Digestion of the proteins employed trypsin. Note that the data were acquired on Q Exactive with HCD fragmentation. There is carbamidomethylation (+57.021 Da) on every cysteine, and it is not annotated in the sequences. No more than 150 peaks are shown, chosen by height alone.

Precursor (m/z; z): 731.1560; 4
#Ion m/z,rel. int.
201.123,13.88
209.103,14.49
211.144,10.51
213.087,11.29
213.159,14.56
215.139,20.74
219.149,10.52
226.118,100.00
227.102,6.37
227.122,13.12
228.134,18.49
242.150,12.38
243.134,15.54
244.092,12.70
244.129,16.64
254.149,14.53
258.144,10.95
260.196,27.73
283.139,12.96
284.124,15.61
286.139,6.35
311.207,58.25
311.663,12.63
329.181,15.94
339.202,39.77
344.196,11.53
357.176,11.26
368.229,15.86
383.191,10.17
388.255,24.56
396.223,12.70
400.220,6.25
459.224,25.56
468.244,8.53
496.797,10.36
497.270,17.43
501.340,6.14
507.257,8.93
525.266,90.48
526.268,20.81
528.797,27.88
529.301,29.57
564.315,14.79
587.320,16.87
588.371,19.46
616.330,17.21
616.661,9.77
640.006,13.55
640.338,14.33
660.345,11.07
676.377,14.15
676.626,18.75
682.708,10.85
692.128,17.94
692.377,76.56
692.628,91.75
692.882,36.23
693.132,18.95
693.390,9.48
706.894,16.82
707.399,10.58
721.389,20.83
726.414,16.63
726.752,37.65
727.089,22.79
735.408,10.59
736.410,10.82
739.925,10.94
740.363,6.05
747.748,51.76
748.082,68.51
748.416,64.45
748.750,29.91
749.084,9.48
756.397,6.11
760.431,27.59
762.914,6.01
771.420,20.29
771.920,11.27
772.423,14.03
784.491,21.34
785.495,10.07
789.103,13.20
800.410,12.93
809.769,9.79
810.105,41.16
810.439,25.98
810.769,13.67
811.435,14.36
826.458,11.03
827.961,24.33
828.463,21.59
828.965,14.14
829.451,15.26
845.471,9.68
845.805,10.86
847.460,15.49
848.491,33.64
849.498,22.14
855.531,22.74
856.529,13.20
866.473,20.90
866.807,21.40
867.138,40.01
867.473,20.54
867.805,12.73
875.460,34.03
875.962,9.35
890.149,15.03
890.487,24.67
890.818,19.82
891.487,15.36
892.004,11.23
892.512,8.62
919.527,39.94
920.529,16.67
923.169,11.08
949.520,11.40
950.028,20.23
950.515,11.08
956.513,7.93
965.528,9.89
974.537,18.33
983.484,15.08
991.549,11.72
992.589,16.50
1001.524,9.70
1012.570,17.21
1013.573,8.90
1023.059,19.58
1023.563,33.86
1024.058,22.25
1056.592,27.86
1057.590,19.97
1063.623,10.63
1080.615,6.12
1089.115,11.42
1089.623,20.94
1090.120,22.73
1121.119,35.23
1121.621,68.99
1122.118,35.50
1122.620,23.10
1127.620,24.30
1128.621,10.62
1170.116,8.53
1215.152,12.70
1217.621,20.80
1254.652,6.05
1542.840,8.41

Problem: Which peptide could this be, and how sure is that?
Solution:
* GVPAGLGEPVFDKLQ[+0.9840]ATLAHALM[+15.9949]SIGAIK | probable, 90%

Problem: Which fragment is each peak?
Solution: 226.118 int PAG, 227.122 int PAG 13C, 228.134 int GLG, 242.150 int AGL, 254.149 b3, 258.144 int SIG, 260.196 y2, 284.124 int GEP, 329.181 int SIGA, 339.202 int PAGL, 344.196 int PVF, 357.176 int GLGE, 383.191 int GEPV, 388.255 y4, 396.223 int PAGLG, 459.224 int PVFD, 496.797 y10-CH4SO++, 501.340 y5, 525.266 int PAGLGE, 526.268 int PAGLGE 13C, 528.797 y10++, 529.301 y10++ 13C, 564.315 y11++, 587.320 int PVFDK, 588.371 y6, 692.128 y27++++, 706.894 y14++, 707.399 y14++ 13C, 735.408 y7, 747.748 y21+++, 748.082 y21+++ 13C, 748.416 y21+++ 13C2, 748.750 y21+++ 13C3, 762.914 y15-NH3++, 771.420 y15++, 771.920 y15++ 13C, 772.423 y15++ 13C2, 784.491 y8-CH4SO, 785.495 y8-CH4SO 13C, 809.769 y23+++, 827.961 y16++, 828.463 y16++ 13C, 828.965 y16++ 13C2, 847.460 y24+++, 848.491 y8, 849.498 y8 13C, 855.531 y9-CH4SO, 856.529 y9-CH4SO 13C, 866.473 y25+++, 866.807 y25+++ 13C, 867.138 y25+++ 13C2, 867.473 y25+++ 13C3, 890.149 y26+++, 890.487 y26+++ 13C, 890.818 y26+++ 13C2, 892.004 y17++, 892.512 y17++ 13C, 919.527 y9, 920.529 y9 13C, 949.520 y18++, 950.028 y18++ 13C, 992.589 y10-CH4SO, 1023.059 y19++, 1023.563 y19++ 13C, 1024.058 y19++ 13C2, 1056.592 y10, 1057.590 y10 13C, 1063.623 y11-CH4SO, 1089.115 y21-CH4SO++, 1089.623 y21-CH4SO++ 13C, 1090.120 y21-CH4SO++ 13C2, 1121.119 y21++, 1121.621 y21++ 13C, 1122.118 y21++ 13C2, 1122.620 y21++ 13C3, 1127.620 y11, 1128.621 y11 13C